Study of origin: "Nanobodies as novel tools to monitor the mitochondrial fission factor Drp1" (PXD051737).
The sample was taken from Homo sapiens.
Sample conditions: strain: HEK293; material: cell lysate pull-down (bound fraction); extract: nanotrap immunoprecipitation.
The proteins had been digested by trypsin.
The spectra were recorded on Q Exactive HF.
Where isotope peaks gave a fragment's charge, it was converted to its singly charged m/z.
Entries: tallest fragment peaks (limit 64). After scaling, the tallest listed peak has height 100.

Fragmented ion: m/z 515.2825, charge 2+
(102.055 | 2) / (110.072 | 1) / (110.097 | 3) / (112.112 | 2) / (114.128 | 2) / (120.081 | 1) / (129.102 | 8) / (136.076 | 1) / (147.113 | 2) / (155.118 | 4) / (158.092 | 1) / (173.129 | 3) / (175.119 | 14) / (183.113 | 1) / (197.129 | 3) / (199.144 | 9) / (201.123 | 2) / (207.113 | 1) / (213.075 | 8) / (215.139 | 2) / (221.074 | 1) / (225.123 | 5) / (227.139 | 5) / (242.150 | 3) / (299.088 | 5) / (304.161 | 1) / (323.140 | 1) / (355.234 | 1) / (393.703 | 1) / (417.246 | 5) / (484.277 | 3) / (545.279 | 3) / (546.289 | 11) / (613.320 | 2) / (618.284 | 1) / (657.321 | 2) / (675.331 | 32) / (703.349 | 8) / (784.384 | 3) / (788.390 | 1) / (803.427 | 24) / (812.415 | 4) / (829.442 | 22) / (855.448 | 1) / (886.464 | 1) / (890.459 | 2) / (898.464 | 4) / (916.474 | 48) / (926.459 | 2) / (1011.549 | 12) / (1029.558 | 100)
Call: QLLEELER
Conf.: very strong, 98%
Modified residues: none
Chemical formula: C44H76N12O16
Calculated monoisotopic mass: 1028.5502 Da
Precursor mass error: +0.2 ppm
Matched intensity: 47%
Cleavages seen: 6 of 7
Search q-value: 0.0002
Protein's organism: Homo sapiens
Observed mass: 1028.550 Da
Residues whose order the peaks leave open: Q1-L2
Marked peaks: immonium E = 102.055 | y(1)-NH3 = 158.092 | y(1) = 175.119 | b(2)-NH3 = 225.123 | b(2) = 242.150 | y(2) = 304.161 | b(3) = 355.234 | y(3) = 417.246 | b(4) = 484.277 | y(4) = 546.289 | b(5) = 613.320 | y(5)-H2O = 657.321 | y(5) = 675.331 | b(7) = 855.448 | precursor = 1029.558